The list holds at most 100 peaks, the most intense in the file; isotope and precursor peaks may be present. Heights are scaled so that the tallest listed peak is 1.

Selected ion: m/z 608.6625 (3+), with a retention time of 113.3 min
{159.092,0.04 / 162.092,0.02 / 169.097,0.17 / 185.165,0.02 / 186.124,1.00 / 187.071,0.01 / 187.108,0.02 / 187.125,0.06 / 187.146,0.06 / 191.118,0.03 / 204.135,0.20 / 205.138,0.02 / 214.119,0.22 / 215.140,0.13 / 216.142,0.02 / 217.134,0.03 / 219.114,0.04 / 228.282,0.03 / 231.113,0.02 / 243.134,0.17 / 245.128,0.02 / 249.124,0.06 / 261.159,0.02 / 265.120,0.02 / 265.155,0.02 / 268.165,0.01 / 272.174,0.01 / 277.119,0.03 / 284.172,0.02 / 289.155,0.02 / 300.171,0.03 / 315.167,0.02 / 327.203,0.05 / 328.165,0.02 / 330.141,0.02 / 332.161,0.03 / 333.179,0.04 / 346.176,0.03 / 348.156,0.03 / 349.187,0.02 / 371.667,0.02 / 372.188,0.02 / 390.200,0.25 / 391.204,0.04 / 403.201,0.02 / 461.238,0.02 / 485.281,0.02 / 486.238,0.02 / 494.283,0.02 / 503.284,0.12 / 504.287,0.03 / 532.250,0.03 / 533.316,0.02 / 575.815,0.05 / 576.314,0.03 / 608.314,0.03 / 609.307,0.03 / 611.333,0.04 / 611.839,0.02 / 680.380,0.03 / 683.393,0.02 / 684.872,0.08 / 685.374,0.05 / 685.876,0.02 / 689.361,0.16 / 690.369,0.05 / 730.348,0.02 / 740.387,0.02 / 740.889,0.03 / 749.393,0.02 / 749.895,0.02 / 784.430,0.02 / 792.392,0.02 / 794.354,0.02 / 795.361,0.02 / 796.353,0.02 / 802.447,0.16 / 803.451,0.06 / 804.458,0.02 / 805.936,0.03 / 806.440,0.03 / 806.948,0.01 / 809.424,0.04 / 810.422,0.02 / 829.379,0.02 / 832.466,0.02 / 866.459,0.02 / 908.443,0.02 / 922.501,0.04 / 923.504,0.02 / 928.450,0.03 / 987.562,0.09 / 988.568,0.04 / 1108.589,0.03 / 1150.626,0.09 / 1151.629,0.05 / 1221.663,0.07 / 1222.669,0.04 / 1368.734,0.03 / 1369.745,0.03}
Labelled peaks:
  204.14 y2+
  333.18 y3+
  390.20 y4+
  503.28 y5+
  689.36 y6+
  802.45 y7+
  987.56 y8+
  494.28 y8++
  1150.63 y9+
  575.82 y9++
  1221.66 y10+
  611.33 y10++
  1368.73 y11+
  684.87 y11++
  749.39 y12++
  805.94 y13++
  214.12 b2+
  327.20 b3+
  187.11 y2-NH3+
  315.17 y3-H2O+
  372.19 y4-H2O+
  784.43 y7-H2O+
  740.39 y12-H2O++
  740.89 y12-NH3++
  186.12 a2+
  187.07 int. GE
  191.12 int. FA-CO
  215.14 int. LE-CO
  219.11 int. FA
  243.13 int. LE
  249.12 int. EF-CO
  272.17 int. LW-CO
  277.12 int. EF
  300.17 int. LW
  348.16 int. EFA
  349.19 int. YK(cam)
  461.24 int. LEFA
  486.24 int. WIGE
  159.09 imm. W
  205.14 y2+ isotope
  216.14 int. LE-CO isotope
  391.20 y4+ isotope
  504.29 y5+ isotope
  576.31 y9++ isotope
  611.84 y10++ isotope
  685.37 y11++ isotope
  685.88 y11++ 2nd isotope
  690.37 y6+ isotope
  749.90 y12++ isotope
  803.45 y7+ isotope
  804.46 y7+ 2nd isotope
  806.44 y13++ isotope
  806.95 y13++ 2nd isotope
  988.57 y8+ isotope
  1151.63 y9+ isotope
  1222.67 y10+ isotope
  1369.75 y11+ isotope
Ranking:
1. NVLEFAYK(cam)LWIGEGK [90%]
Modifications: carbamidomethylation on K8 | Mass error: +2.1 ppm | Cleavages seen: 12 of 14 | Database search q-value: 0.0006 | Precursor neutral mass: 1822.966 Da

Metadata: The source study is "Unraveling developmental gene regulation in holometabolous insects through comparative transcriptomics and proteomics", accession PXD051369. The sample analysed here came from Bombyx mori. Sample details: material: whole animal; time: egg, freshly laid (white); stage: egg. Enzymatic digestion was performed using trypsin. Instrument: Orbitrap Exploris 480 (fragmentation by HCD).